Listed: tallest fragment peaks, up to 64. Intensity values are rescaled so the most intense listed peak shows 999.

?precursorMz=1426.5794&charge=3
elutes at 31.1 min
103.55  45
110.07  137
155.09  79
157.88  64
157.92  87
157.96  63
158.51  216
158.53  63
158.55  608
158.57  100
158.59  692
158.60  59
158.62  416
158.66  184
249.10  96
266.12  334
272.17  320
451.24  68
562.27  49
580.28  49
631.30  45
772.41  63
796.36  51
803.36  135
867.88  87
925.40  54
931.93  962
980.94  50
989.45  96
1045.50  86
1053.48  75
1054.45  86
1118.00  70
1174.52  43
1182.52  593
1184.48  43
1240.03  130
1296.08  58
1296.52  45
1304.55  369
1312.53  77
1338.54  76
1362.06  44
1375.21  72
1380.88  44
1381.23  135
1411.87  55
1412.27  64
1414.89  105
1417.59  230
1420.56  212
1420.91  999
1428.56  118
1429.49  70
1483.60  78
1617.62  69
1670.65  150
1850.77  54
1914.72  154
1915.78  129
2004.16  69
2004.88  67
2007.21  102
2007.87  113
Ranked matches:
1) HQGKESEEEEEDQDEDEEQDKESQESEGSESQREPR [0.99]
Modified residues: none
Calculated monoisotopic mass: 4276.7144 Da
Precursor error: +0.5 ppm
Bonds covered: 21 of 35
Precursor neutral mass: 4276.716 Da
Residues the ladder does not order: H1-Q2, G3-K4, S6-E7, D12-Q13, S23-E25, S26-E27, G28-E30, S31-E34, P35-R36
Annotation: 110.07 [H immonium], 249.10 [b2-NH3], 266.12 [b2], 272.17 [y2], 451.24 [b4], 562.27 [b5-H2O], 580.28 [b5], 631.30 [y11^2], 772.41 [y6], 796.36 [b7], 803.36 [y14^2], 867.88 [y15^2], 925.40 [b8], 931.93 [y16^2], 980.94 [y17-NH3^2], 989.45 [y17^2], 1045.50 [y9], 1053.48 [y18^2], 1054.45 [b9], 1118.00 [y19^2], 1182.52 [y20^2], 1240.03 [y21^2], 1304.55 [y22^2], 1312.53 [b11], 1362.06 [y23^2], 1417.59 [y24-NH3^2], 1420.56 [precursor-H2O^3], 1420.91 [precursor-NH3^3], 1483.60 [y25^2], 1670.65 [b14], 1914.72 [b16]

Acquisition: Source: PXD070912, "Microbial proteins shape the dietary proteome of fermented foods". Sample conditions: material: tempeh; extract: SDS lysate, S-Trap tryptic peptides. Protease: trypsin. Recorded with HCD fragmentation (instrument: Orbitrap Exploris 480).